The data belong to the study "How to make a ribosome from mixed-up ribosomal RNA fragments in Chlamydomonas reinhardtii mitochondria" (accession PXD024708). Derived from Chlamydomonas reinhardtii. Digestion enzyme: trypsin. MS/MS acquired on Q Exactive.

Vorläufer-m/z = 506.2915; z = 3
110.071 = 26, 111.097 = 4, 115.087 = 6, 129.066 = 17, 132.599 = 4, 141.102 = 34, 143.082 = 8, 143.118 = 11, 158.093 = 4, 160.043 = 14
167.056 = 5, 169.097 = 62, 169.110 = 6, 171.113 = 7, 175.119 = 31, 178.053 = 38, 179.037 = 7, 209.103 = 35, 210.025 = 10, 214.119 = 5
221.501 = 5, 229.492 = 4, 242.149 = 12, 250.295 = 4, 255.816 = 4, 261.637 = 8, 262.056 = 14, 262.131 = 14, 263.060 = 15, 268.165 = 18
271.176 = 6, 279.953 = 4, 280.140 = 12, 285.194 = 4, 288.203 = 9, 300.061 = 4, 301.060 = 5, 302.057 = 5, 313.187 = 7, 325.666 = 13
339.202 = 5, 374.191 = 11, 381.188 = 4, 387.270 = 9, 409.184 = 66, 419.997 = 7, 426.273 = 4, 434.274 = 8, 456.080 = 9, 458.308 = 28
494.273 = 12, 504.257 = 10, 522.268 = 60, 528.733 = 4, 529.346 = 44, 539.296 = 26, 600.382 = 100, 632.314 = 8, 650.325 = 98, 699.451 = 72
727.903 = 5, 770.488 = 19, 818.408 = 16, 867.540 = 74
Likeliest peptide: HAAELQPAVAAAVLR (prob. 99%)
Calculated mass: 1515.8522 Da; Precursor mass error: +0.3 ppm; Protein match: Uncharacterized protein (CHLRE_14g615450v5, A0A2K3CXJ4)
What each peak is:
175.119	y1
288.203	y2
387.270	y3
458.308	y4
529.346	y5
600.382	y6
699.451	y7
770.488	y8
867.540	y9
434.274	y9++
209.103	b2
280.140	b3
409.184	b4
522.268	b5
261.637	b5++
650.325	b6
325.666	b6++
374.191	b7++
818.408	b8
158.093	y1-NH3
271.176	y2-NH3
262.131	b3-H2O
504.257	b5-H2O
632.314	b6-H2O
381.188	a4
494.273	a5
115.087	int(AA-CO)
141.102	int(PA-CO)
143.082	int(AA)
143.118	int(AV-CO)
169.097	int(PA)
171.113	int(AV)
214.119	int(AAA)
242.149	int(LQ)
268.165	int(PAV)
313.187	int(AVAA)
339.202	int(LQP)
110.071	Imm-H